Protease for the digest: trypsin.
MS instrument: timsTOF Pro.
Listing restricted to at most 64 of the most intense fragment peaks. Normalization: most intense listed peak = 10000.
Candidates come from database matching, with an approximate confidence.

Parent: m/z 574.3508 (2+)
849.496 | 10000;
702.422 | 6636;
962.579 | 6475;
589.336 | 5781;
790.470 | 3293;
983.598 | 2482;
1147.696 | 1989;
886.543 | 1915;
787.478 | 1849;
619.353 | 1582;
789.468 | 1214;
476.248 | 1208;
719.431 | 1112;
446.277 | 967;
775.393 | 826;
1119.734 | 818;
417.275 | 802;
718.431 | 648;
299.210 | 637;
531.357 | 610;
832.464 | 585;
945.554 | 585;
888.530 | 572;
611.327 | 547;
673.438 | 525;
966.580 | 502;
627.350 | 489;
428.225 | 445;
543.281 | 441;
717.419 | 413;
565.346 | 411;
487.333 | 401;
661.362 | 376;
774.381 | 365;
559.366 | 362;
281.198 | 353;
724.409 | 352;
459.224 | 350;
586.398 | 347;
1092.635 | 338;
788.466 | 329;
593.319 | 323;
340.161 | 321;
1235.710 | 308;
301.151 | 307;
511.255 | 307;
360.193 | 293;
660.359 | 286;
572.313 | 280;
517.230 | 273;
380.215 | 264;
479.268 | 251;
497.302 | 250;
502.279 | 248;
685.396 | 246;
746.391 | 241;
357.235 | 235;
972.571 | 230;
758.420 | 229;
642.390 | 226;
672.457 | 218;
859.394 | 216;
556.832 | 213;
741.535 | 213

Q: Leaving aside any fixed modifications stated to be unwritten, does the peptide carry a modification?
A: No modification to report.

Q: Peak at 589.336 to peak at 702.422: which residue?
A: A residue mass of 113.084, that of leucine or isoleucine (L/I), matches the observed gap of 113.086.

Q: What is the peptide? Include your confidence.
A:
* GKLFILTEAR: 99%

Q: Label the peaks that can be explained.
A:
849.496,y7
702.422,y6
962.579,y8
589.336,y5
1147.696,precursor
476.248,y4
446.277,b4
299.210,b3
832.464,y7-NH3
945.554,y8-NH3
565.346,precursor-H2O++
487.333,internal-LFIL
559.366,b5
281.198,b3-H2O
459.224,y4-NH3
572.313,y5-NH3
685.396,y6-NH3
672.457,b6
Likely also present: YPVNSVNILK (2+), giving b3 360.193, y5 586.398, b7 774.381, y7 787.478, y8 886.543, y9 983.598